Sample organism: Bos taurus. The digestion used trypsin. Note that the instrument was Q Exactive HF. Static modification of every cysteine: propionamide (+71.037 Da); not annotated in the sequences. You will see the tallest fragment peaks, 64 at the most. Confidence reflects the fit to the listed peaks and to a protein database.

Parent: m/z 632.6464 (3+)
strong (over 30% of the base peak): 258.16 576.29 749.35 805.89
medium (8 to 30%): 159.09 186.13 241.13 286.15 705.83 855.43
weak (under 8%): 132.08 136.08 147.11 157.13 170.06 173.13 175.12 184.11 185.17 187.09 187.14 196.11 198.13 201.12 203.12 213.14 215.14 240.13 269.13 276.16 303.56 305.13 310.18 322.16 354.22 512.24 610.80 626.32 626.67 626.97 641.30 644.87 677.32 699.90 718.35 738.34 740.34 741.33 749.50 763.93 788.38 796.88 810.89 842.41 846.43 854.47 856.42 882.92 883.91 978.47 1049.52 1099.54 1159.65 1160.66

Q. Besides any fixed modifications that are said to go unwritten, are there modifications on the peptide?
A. Yes, the peptide has deamidation on N7.

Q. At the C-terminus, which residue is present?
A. R, arginine.

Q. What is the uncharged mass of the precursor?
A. (m/z − 1.00728) × 3 = 1894.917 Da.

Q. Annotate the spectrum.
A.
- y1 +R, 175.12
- y4 +YSS, 512.24
- y6 +PE, 738.34
- y10 2+, 576.29
- y12 2+ +SN(+0.98), 677.32
- y13 2+ +G, 705.83
- y14 2+ +S, 749.35
- y15 2+ +L, 805.89
- y16 2+ +V, 855.43
- b2 +WV, 286.15
- y8-NH3, 978.47
- y14-H2O 2+, 740.34
- y15-H2O 2+, 796.88
- a2, 258.16
- precursor-NH3 3+, 626.97
- LS-CO internal, 173.13
- LS internal, 201.12
- immonium Y, 136.08
- immonium W, 159.09

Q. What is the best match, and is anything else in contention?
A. WVLSGSN(+0.98)GVTRPEYSSR
Assignment confidence: firm

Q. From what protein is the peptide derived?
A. Thy-1 membrane glycoprotein (THY1, F6QMY2), residues 104 to 120.

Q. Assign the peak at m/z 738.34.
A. Ion: y6. m/z: 738.34. Corresponds to the last 6 residues (PEYSSR), charge 1+.

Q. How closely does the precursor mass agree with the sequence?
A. Compared with the calculated m/z (632.6464), the error amounts to 0.0 ppm.